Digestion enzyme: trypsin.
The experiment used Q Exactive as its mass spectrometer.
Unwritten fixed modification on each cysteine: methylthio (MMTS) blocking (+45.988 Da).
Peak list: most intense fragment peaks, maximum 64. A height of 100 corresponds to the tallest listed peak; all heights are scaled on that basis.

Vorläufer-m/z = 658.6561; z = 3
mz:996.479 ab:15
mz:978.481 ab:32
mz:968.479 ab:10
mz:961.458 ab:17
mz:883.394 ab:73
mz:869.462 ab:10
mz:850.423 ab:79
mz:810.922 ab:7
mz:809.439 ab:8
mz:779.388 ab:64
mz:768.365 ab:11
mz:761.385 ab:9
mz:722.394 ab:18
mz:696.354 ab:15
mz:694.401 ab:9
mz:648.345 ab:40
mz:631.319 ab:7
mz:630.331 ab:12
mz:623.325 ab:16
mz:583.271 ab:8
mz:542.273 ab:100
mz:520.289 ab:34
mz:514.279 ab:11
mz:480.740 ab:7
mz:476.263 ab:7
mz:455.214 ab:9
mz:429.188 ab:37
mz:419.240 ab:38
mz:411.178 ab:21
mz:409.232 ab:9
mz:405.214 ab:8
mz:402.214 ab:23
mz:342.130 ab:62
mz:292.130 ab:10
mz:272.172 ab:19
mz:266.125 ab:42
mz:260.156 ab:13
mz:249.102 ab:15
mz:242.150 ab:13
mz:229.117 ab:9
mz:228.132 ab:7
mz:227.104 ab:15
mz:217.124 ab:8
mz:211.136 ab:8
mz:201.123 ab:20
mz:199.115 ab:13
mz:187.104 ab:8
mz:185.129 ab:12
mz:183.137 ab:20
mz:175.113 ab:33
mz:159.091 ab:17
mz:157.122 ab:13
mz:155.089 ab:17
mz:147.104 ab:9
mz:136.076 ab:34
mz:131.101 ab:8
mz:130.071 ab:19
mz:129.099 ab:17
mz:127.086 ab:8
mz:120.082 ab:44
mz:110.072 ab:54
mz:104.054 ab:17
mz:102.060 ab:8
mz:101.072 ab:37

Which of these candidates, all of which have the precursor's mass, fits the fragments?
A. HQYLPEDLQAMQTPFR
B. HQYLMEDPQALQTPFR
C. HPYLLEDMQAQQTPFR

Choice A, HQYLPEDLQAMQTPFR. b and y ion matches: 12 for A, 6 for B and 3 for C.

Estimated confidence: almost certain
Ion assignments: Imm-Q (101.072) | Imm-M (104.054) | Imm-H (110.072) | Imm-F (120.082) | Imm-Y (136.076) | internal DL-CO (201.123) | internal PE (227.104) | internal DL (229.117) | internal LQ (242.150) | b2-NH3+ (249.102) | b2+ (266.125) | internal QY (292.130) | internal PED (342.130) | y3-NH3+ (402.214) | internal QYL (405.214) | b3-H2O+ (411.178) | y3+ (419.240) | b3+ (429.188) | internal LPED (455.214) | y8-H2O++ (480.740) | a4+ (514.279) | y4+ (520.289) | b4+ (542.273) | internal PEDLQ (583.271) | y5-H2O+ (630.331) | y5-NH3+ (631.319) | y5+ (648.345) | b6+ (768.365) | y6+ (779.388) | y7+ (850.423) | b7+ (883.394) | y8-NH3+ (961.458) | a8+ (968.479) | y8+ (978.481) | b8+ (996.479)